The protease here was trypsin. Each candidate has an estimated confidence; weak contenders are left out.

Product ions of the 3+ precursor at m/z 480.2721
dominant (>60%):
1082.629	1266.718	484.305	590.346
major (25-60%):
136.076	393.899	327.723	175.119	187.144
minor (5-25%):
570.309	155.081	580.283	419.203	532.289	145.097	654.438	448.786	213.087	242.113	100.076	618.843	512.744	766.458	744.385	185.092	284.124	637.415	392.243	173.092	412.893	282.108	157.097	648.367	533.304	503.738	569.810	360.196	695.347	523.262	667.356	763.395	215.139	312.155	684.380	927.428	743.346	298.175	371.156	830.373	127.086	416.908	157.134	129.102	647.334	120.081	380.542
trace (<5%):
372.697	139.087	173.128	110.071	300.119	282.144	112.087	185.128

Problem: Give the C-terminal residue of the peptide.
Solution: It is arginine (R).

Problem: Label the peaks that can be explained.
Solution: y1 +R (175.119), y5 (654.438), y5(2+) (327.723), y6(2+) +E (392.243), y7(2+) +I (448.786), y8(2+) +A (484.305), y9 +D (1082.629), y10(2+) +P (590.346), y10(3+) (393.899), y11 +S (1266.718), y12(2+) +T (684.380), b2 +AT (173.092), y5-NH3 (637.415), y6-NH3 (766.458), y9-NH3(2+) (533.304), b2-H2O (155.081), b3-H2O (242.113), a2 (145.097), int(SP-CO) (157.097), int(AI-CO) (157.134), int(SP) (185.092), int(AI) (185.128), int(PD) (213.087), int(SPD-H2O) (282.108), int(PDA) (284.124), int(SPD) (300.119), int(SPDA) (371.156), imm(R-NH3) (112.087)

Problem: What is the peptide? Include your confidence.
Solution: ATSPDAIEPLLRR (99%)
Likely co-fragmented peptide: TLTVPPSYGYGQR (3+), giving b2 (215.139), y3 (360.196), y4 (523.262), y5 (580.283), y6 (743.346), y7 (830.373), y8 (927.428)